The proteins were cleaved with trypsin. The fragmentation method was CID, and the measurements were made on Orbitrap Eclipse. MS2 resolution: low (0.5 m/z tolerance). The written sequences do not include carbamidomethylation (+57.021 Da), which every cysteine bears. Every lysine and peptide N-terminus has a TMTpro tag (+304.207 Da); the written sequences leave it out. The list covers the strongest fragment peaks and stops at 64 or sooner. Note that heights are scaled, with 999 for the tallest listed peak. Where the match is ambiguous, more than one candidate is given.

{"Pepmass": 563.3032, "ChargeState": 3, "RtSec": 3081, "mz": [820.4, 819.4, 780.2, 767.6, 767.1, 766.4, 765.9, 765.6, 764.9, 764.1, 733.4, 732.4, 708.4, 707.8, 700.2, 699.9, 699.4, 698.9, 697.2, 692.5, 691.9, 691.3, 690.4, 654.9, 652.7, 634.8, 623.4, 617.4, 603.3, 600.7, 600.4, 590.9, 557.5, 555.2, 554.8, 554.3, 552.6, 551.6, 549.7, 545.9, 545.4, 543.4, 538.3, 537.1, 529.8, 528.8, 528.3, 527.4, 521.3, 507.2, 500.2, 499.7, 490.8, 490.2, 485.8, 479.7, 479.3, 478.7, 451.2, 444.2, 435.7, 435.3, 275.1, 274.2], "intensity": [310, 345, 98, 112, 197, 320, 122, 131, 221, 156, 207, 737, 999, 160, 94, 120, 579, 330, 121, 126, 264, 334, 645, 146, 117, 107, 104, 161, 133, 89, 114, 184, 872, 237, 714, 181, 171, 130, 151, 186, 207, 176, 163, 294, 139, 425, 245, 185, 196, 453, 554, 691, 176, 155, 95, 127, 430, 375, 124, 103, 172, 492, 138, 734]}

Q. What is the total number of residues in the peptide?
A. 13 residues long.

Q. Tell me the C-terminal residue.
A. R, arginine.

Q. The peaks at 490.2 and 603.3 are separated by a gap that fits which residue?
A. The match is leucine or isoleucine (L/I): gap 113.1, residue mass 113.1.

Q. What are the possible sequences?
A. AGALDHESLSEVR (prob. 99%)

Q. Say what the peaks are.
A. y2 = 274.2 | y4 = 490.2 | y5 = 603.3 | y6 = 690.4 | y7 = 819.4 | y8²⁺ = 478.7 | b4 = 617.4 | b5 = 732.4 | b6²⁺ = 435.3 | b7²⁺ = 499.7 | b8²⁺ = 543.4 | b11²⁺ = 707.8 | parent-H2O³⁺ = 557.5 | y6+i = 691.3 | b5+i = 733.4

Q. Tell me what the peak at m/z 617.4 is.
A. Identity of m/z 617.4: b4 - the first 4 residues (AGAL), charge 1+.

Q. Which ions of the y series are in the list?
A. y2, y4, y5, y6, y7 and y8.